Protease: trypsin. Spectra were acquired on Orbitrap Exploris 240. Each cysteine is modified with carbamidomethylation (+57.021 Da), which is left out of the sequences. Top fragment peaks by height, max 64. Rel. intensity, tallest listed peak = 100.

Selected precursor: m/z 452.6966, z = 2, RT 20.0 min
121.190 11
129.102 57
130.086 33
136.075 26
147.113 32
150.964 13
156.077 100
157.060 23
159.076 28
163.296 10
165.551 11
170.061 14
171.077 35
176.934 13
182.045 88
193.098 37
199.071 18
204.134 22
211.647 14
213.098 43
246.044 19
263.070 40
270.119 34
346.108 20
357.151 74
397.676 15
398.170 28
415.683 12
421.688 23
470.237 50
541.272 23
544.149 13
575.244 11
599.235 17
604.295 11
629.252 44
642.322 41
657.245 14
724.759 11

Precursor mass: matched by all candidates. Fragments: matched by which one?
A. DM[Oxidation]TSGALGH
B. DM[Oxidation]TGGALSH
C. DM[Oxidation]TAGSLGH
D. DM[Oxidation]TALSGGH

Option D, DM[Oxidation]TALSGGH. Matches (b and y ions) = 5 for A, 4 for B, 6 for C and 8 for D.

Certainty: near certain, 99%
Identified fragments: 156.08 y1, 213.10 y2, 270.12 y3, 357.15 y4, 470.24 y5, 541.27 y6, 642.32 y7, 263.07 b2, 199.07 b2-CH4SO, 346.11 b3-H2O